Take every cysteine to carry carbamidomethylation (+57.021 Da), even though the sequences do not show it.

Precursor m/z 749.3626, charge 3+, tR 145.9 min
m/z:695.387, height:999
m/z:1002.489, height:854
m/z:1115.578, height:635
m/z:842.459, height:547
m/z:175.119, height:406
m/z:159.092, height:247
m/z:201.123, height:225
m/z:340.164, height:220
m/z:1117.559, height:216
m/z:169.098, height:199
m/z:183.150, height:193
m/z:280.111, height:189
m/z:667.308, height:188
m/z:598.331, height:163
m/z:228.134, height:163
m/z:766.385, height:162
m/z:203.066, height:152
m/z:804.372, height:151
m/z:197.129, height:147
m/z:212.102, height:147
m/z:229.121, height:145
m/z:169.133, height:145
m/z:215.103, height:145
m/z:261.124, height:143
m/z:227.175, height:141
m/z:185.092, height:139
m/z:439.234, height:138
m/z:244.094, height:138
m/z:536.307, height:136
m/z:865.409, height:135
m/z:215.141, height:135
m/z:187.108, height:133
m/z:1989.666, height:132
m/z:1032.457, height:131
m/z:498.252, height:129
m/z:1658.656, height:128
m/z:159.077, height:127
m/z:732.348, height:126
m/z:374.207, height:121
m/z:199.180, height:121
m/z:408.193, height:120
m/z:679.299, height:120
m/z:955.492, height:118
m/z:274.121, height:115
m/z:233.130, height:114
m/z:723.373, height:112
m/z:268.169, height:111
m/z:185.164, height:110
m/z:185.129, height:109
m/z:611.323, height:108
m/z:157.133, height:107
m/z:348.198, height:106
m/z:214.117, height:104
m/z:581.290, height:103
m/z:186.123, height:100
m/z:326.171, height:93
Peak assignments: 175.119: y1 +R | 598.331: y4 +YIF | 695.387: y5 +P | 348.198: y5 2+ | 842.459: y6 +F | 1002.489: y7 +C | 1115.578: y8 +L | 203.066: b2 +SD | 1032.457: b9 | 340.164: int(PNQ) | 374.207: int(PYI) | 408.193: int(FPY) | 439.234: int(PNQV)
Peptide: SDYPNQVNNVLCFPYIFR
P(correct): 90%
Modified residues: only the fixed ones | Calculated monoisotopic mass: 2245.0626 Da | Precursor mass error: +1.5 ppm | Explained intensity: 43% | Backbone bonds with an ion: 8 of 17 | Measured neutral mass: 2245.066 Da

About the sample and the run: The sample under study is from Cupriavidus metallidurans CH34. Digestion was done with trypsin. Peptides were fragmented with HCD and the spectra were recorded on Orbitrap Exploris 480.